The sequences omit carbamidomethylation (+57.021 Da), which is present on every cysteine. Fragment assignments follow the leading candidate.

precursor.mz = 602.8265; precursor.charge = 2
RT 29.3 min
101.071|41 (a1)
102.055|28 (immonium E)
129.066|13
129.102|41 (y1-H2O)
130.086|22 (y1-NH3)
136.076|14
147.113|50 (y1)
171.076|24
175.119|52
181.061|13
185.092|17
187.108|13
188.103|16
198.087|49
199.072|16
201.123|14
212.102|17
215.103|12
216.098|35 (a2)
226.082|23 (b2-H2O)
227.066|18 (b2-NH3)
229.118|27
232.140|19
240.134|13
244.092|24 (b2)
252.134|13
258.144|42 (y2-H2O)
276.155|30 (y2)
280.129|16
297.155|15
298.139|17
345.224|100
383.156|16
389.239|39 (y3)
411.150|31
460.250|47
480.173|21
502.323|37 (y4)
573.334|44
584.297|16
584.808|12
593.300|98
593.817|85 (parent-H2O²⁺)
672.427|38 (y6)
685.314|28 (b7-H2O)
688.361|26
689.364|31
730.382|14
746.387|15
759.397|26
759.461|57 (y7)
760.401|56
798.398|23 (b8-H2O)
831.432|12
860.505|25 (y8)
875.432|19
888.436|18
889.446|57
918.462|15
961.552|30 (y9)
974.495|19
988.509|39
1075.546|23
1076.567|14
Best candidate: QDTTSAVLLEK
Probability: 99%
Alternative assignments: none
Modified residues: none
Chemical formula: C51H89N13O20
Calculated monoisotopic mass: 1203.6347 Da
Precursor mass error: +3.1 ppm
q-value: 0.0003
Protein match: Bacterioferritin BfrA (bfr, P9WPQ9)
Protein's organism: Mycobacterium tuberculosis
Precursor neutral mass: 1203.638 Da

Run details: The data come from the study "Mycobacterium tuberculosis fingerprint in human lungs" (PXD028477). Species in the dataset: Homo sapiens and Mycobacterium tuberculosis H37Rv. Proteins were digested with trypsin. Data were collected on Q Exactive HF-X.